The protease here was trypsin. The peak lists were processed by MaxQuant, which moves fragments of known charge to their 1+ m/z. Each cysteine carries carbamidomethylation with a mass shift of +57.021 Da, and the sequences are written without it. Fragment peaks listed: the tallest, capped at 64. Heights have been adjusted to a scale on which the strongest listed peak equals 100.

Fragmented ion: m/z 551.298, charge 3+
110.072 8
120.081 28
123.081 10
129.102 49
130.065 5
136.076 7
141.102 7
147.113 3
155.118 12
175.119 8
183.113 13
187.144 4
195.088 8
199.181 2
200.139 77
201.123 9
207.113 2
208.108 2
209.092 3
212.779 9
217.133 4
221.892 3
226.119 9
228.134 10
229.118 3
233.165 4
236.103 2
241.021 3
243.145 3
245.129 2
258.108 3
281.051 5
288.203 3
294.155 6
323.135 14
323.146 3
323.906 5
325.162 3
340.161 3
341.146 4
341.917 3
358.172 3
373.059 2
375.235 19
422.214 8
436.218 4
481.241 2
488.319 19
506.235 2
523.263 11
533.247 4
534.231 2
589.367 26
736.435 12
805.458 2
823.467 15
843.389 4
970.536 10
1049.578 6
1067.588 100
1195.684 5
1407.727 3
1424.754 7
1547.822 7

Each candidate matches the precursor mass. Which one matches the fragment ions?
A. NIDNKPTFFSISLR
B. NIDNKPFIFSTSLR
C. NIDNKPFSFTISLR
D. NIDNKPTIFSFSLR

C fits best. Ion types: b and y; matched: 9 for A, 9 for B, 12 for C and 8 for D.

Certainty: 99%
Matched peaks: 1067.588 y9+, 200.139 a2+, 120.081 imm(F), 589.367 y5+, 375.235 y3+, 488.319 y4+, 823.467 y7+, 183.113 internal IS-H2O, 736.435 y6+, 523.263 b9-H2O++, 228.134 b2+, 970.536 y8+, 201.123 internal IS, 175.119 y1+, 1424.754 y12+, 1049.578 y9-H2O+, 1195.684 y10+, 217.133 internal PF-CO, 243.145 internal NK, 1407.727 y12-NH3+, 229.118 internal ID, 288.203 y2+, 358.172 internal DNK, 245.129 internal PF, 805.458 y7-H2O+